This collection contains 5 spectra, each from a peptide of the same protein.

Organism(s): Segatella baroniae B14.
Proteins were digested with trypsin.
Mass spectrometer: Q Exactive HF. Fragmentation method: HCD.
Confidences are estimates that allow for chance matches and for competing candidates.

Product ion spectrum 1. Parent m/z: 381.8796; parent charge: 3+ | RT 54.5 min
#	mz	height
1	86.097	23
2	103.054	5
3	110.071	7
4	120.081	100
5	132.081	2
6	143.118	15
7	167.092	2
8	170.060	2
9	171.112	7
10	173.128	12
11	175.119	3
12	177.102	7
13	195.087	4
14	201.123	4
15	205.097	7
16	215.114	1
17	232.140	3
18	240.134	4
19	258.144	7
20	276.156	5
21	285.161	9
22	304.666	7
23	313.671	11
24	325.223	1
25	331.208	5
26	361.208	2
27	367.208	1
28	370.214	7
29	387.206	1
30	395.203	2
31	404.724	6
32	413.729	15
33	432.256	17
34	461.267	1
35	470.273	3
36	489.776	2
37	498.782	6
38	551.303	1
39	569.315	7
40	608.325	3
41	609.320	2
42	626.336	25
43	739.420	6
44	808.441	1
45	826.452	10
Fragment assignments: 175.119 -> y1; 232.140 -> y2; 331.208 -> y3; 432.256 -> y4; 569.315 -> y5; 285.161 -> y5^2; 626.336 -> y6; 313.671 -> y6^2; 739.420 -> y7; 370.214 -> y7^2; 826.452 -> y8; 413.729 -> y8^2; 470.273 -> y9^2; 498.782 -> y10^2; 205.097 -> b2; 215.114 -> y2-17; 551.303 -> y5-18; 276.156 -> y5-18^2; 608.325 -> y6-18; 304.666 -> y6-18^2; 361.208 -> y7-18^2; 808.441 -> y8-18; 404.724 -> y8-18^2; 461.267 -> y9-18^2; 489.776 -> y10-18^2; 387.206 -> b4-18; 177.102 -> a2; 143.118 -> internal GL-28; 167.092 -> internal GH-28; 171.112 -> internal GL; 173.128 -> internal LS-28; 195.087 -> internal GH; 201.123 -> internal LS; 240.134 -> internal GLS-18; 258.144 -> internal GLS; 395.203 -> internal SLGH; 86.097 -> L/I immonium; 110.071 -> H immonium; 120.081 -> F immonium
Proposed peptide: FGLSLGHTVGR
Match confidence: 0.99

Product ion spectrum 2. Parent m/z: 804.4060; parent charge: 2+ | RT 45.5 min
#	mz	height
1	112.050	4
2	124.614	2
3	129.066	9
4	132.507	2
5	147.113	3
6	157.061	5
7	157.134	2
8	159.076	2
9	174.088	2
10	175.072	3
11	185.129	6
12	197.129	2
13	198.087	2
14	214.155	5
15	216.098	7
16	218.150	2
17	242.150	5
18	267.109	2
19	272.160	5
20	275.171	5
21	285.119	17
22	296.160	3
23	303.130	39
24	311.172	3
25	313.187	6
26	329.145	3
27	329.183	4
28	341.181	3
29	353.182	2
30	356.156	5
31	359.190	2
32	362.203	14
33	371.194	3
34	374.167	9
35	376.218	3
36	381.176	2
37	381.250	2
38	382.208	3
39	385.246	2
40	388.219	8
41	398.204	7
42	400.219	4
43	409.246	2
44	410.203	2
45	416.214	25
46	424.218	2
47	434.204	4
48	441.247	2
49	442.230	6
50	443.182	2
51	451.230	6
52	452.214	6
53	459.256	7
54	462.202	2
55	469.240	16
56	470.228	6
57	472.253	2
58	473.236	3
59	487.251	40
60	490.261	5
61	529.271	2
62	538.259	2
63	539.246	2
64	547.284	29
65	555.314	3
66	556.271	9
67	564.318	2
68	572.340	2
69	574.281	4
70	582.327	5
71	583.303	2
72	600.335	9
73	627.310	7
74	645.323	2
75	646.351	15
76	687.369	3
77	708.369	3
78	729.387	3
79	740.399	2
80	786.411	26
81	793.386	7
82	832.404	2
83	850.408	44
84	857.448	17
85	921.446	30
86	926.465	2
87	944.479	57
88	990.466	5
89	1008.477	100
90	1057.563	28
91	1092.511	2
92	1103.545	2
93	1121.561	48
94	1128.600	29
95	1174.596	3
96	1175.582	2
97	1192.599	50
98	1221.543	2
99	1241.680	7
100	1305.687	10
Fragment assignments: 147.113 -> y1; 218.150 -> y2; 275.171 -> y3; 362.203 -> y4; 490.261 -> y5; 547.284 -> y6; 646.351 -> y7; 793.386 -> y8; 850.408 -> y9; 921.446 -> y10; 1008.477 -> y11; 1121.561 -> y12; 1192.599 -> y13; 1305.687 -> y14; 175.072 -> b2; 303.130 -> b3; 416.214 -> b4; 487.251 -> b5; 600.335 -> b6; 687.369 -> b7; 472.253 -> y5-18; 473.236 -> y5-17; 529.271 -> y6-18; 729.387 -> y8-64; 786.411 -> y9-64; 832.404 -> y9-18; 857.448 -> y10-64; 944.479 -> y11-64; 990.466 -> y11-18; 1057.563 -> y12-64; 1103.545 -> y12-18; 1128.600 -> y13-64; 1174.596 -> y13-18; 1175.582 -> y13-17; 1241.680 -> y14-64; 708.369 -> y15-18^2; 157.061 -> b2-18; 285.119 -> b3-18; 398.204 -> b4-18; 469.240 -> b5-18; 470.228 -> b5-17; 582.327 -> b6-18; 583.303 -> b6-17; 740.399 -> b8-18; 388.219 -> a4; 459.256 -> a5; 572.340 -> a6; 129.066 -> internal AG; 157.134 -> internal IA-28; 159.076 -> internal SA; 185.129 -> internal IA; 198.087 -> internal SQ-18; 214.155 -> internal QI-28; 216.098 -> internal SQ; 242.150 -> internal QI; 272.160 -> internal AIS; 311.172 -> internal SQI-18; 313.187 -> internal QIA; 329.183 -> internal SQI; 385.246 -> internal IAIS; 400.219 -> internal SQIA
Proposed peptide: SSQIAISAGM(+15.99)VGQSGAK
Match confidence: 0.99

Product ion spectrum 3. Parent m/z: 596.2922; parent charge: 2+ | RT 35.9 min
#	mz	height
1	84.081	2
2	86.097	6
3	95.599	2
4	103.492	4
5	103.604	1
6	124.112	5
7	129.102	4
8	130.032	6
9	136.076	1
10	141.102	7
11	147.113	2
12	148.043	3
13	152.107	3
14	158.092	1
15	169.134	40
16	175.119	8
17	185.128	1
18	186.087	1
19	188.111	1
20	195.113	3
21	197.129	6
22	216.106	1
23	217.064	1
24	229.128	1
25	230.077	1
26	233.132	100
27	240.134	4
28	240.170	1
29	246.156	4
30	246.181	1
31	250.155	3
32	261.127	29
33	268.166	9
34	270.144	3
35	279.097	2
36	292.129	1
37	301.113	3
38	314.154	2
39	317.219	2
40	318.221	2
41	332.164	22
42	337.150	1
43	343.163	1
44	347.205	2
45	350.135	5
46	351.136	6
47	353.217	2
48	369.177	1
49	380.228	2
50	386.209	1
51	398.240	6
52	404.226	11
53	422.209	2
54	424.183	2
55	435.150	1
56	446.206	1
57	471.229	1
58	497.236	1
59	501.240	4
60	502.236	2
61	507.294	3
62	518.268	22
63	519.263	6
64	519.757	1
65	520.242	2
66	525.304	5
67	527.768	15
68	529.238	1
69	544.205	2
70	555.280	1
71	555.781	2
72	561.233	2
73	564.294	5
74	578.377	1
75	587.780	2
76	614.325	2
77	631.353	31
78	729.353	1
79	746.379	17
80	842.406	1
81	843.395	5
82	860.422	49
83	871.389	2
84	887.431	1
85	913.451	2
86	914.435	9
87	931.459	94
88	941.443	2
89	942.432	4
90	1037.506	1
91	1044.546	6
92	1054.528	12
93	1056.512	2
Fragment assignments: 175.119 -> y1; 246.156 -> y2; 347.205 -> y3; 404.226 -> y4; 518.268 -> y5; 631.353 -> y6; 746.379 -> y7; 860.422 -> y8; 931.459 -> y9; 1044.546 -> y10; 261.127 -> b2; 332.164 -> b3; 446.206 -> b4; 561.233 -> b5; 158.092 -> y1-17; 229.128 -> y2-17; 501.240 -> y5-17; 614.325 -> y6-17; 729.353 -> y7-17; 842.406 -> y8-18; 843.395 -> y8-17; 913.451 -> y9-18; 914.435 -> y9-17; 197.129 -> b2-64; 268.166 -> b3-64; 314.154 -> b3-18; 497.236 -> b5-64; 544.205 -> b5-17; 233.132 -> a2; 564.294 -> parent-64^2; 587.780 -> parent-17^2; 185.128 -> internal IA; 186.087 -> internal AN; 230.077 -> internal ND; 301.113 -> internal AND; 343.163 -> internal NDL; 86.097 -> L/I immonium
Proposed peptide: M(+15.99)IANDLNGTAR
Match confidence: 0.99

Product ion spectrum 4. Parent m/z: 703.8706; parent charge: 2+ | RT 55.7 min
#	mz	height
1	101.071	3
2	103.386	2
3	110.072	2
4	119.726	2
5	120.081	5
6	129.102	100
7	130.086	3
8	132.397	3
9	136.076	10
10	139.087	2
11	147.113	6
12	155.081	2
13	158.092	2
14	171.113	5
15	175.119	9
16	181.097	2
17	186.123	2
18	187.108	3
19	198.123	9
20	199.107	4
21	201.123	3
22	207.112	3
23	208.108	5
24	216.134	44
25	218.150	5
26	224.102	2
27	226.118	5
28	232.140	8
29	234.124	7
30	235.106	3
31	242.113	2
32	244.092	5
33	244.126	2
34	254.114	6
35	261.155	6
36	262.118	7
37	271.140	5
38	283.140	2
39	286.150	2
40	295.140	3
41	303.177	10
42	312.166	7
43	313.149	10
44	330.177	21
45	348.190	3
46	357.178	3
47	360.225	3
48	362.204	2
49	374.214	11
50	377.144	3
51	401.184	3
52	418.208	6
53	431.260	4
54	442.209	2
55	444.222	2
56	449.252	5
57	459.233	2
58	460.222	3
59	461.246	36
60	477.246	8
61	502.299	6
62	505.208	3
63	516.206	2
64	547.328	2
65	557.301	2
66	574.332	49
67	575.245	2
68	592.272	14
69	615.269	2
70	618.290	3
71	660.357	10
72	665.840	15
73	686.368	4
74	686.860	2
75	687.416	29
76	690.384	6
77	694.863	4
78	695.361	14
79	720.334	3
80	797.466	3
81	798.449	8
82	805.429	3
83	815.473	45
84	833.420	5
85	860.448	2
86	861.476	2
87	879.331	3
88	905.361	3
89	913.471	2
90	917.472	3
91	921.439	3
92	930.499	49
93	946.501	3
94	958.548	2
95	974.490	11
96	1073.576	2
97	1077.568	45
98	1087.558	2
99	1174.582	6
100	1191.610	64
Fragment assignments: 175.119 -> y1; 232.140 -> y2; 303.177 -> y3; 374.214 -> y4; 461.246 -> y5; 574.332 -> y6; 687.416 -> y7; 815.473 -> y8; 930.499 -> y9; 1077.568 -> y10; 1191.610 -> y11; 660.357 -> y12^2; 216.134 -> b2; 330.177 -> b3; 477.246 -> b4; 592.272 -> b5; 720.334 -> b6; 833.420 -> b7; 946.501 -> b8; 158.092 -> y1-17; 286.150 -> y3-17; 444.222 -> y5-17; 557.301 -> y6-17; 797.466 -> y8-18; 798.449 -> y8-17; 913.471 -> y9-17; 1174.582 -> y11-17; 198.123 -> b2-18; 199.107 -> b2-17; 312.166 -> b3-18; 313.149 -> b3-17; 459.233 -> b4-18; 460.222 -> b4-17; 575.245 -> b5-17; 449.252 -> a4; 694.863 -> parent-18^2; 695.361 -> parent-17^2; 201.123 -> internal LS; 234.124 -> internal NF-28; 244.092 -> internal DQ; 262.118 -> internal NF; 357.178 -> internal DQI; 377.144 -> internal NFD; 101.071 -> Q immonium; 120.081 -> F immonium
Proposed peptide: SKNFDQILSAAGR
Match confidence: 0.99
Probable second peptide in the scan: ATQENGAYSLVGGGDSVAAVNK (3+), giving 147.113 -> y1; 261.155 -> y2; 360.225 -> y3; 431.260 -> y4; 502.299 -> y5; 860.448 -> y9; 917.472 -> y10; 974.490 -> y11

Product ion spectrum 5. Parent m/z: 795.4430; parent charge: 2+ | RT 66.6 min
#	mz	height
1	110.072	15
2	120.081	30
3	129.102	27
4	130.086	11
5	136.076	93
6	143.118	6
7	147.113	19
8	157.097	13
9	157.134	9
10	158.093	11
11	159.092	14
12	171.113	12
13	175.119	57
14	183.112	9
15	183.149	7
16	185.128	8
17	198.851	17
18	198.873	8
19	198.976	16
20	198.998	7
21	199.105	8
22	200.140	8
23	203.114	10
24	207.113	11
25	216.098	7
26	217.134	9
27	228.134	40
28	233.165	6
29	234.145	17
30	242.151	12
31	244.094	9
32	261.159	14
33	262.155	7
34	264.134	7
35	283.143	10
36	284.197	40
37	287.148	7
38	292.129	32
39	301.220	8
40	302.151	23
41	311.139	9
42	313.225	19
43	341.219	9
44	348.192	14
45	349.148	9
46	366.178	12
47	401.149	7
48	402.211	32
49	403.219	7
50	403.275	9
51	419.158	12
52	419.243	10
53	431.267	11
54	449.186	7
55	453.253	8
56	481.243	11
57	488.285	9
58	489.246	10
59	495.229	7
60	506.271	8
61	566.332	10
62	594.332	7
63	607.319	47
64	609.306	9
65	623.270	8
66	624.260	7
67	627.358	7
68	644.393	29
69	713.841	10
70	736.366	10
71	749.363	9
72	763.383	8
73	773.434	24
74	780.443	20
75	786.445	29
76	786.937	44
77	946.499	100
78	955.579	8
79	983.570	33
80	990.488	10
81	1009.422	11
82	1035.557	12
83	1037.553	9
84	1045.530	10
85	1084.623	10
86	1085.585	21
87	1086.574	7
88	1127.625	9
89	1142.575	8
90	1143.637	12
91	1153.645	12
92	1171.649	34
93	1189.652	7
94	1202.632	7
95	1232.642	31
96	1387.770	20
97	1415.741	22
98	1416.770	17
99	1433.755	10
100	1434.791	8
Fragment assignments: 175.119 -> y1; 419.243 -> y3; 506.271 -> y4; 607.319 -> y5; 736.366 -> y6; 946.499 -> y8; 157.097 -> b2; 228.134 -> b3; 341.219 -> b4; 488.285 -> b5; 644.393 -> b6; 983.570 -> b9; 1084.623 -> b10; 1171.649 -> b11; 158.093 -> y1-17; 402.211 -> y3-17; 489.246 -> y4-17; 1085.585 -> y9-17; 1232.642 -> y10-17; 1416.770 -> y12-17; 627.358 -> b6-17; 1153.645 -> b11-18; 129.102 -> a2; 200.140 -> a3; 313.225 -> a4; 955.579 -> a9; 786.445 -> parent-18^2; 786.937 -> parent-17^2; 157.134 -> internal AI-28; 185.128 -> internal AI; 233.165 -> internal IF-28; 242.151 -> internal GAI; 261.159 -> internal IF; 120.081 -> F immonium
Proposed peptide: VGAIFRPIETSPFR
Match confidence: 0.99

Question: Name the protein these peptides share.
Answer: Uncharacterized protein (PBR_0146, D8DXW1).

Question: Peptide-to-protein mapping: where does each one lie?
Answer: MIANDLNGTAR (29-39), SSQIAISAGMVGQSGAK (69-85), SKNFDQILSAAGR (134-146), VGAIFRPIETSPFR (282-295), FGLSLGHTVGR (344-354).

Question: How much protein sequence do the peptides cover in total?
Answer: Sequence coverage is 12% (66 of 531 residues).